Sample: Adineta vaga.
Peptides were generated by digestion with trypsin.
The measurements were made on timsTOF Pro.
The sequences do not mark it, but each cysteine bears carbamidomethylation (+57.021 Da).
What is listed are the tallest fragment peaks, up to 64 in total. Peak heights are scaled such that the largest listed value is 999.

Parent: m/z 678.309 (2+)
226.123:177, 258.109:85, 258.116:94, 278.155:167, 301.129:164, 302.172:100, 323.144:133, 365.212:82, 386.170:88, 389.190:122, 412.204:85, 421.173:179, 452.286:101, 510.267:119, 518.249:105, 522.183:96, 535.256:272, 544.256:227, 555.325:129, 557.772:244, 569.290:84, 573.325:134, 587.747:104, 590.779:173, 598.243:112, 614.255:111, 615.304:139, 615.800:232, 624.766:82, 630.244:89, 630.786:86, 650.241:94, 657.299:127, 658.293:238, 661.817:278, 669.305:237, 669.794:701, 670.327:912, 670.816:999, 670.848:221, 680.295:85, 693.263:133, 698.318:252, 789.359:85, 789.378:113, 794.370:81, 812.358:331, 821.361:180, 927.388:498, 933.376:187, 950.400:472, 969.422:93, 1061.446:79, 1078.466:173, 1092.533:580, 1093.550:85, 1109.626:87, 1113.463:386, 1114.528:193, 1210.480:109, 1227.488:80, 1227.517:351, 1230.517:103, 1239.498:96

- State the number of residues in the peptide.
  The peptide is 10 residues long.

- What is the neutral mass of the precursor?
  Taking the proton mass 1.00728 off the m/z and then multiplying by 2 gives 1354.603 Da.

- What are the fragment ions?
  y2 +MK (278.16) | y4 +EQ (535.26) | y5 +Y (698.32) | y6 +N (812.36) | y7 +D (927.39) | y8 +W (1113.46) | y9 +N (1227.52) | y9^2 (614.26) | b4 (544.26) | b5 +N (658.29) | b6 +Y (821.36) | b7 +E (950.40) | b8 +Q (1078.47) | y3-17 (389.19) | y5-18 (680.30) | y9-17 (1210.48) | b2-17 (226.12) | b3-17 (412.20) | b7-17 (933.38) | b8-17 (1061.45) | p-18^2 (669.31) | p-17^2 (669.79) | int EQ (258.11) | int NW (301.13) | int YEQ (421.17) | int DNYE (522.18)

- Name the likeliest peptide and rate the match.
  KNWDNYEQMK [0.99]

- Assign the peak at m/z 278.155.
  For m/z 278.155, the assignment is y2: the last 2 residues (MK), charge 1+.